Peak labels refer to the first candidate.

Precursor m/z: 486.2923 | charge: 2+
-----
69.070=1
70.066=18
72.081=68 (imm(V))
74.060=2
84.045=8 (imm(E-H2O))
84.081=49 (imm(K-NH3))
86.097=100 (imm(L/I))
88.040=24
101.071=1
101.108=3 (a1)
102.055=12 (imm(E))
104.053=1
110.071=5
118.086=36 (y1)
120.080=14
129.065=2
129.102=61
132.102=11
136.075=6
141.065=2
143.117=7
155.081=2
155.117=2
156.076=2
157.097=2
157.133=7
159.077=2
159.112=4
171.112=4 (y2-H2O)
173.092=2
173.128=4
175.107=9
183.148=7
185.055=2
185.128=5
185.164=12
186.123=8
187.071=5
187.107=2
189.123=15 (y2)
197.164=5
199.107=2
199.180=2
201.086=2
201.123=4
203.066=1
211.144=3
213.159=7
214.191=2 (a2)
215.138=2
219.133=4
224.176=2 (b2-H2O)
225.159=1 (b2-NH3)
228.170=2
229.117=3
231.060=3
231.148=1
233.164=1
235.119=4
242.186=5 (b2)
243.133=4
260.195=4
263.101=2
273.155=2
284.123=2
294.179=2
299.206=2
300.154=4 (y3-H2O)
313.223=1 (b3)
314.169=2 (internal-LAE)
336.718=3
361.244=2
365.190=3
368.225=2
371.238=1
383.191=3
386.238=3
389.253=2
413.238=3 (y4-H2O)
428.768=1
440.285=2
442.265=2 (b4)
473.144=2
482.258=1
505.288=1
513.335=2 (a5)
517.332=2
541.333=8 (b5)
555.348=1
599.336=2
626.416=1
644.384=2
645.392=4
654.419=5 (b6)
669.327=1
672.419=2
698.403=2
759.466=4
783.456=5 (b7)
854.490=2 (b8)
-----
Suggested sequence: KLAEVLEAV
Probability: 99%
Also possible: none
Theoretical neutral mass: 970.5699 Da
Error: +0.2 ppm
Explained intensity: 50%
Backbone bonds with an ion: 7 of 8
Source protein: Ubiquitin conjugation factor E4 A (UBE4A, Q14139)
Position in protein: 679-687
Protein's organism: Homo sapiens
Measured neutral mass: 970.570 Da
Order not shown by the fragments: K1-L2

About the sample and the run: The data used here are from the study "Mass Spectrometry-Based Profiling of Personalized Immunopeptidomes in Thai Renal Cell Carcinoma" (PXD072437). The sample analysed here came from Homo sapiens. The spectra come from peptides that were not subjected to protease digestion. Analysis was carried out on Q Exactive HF.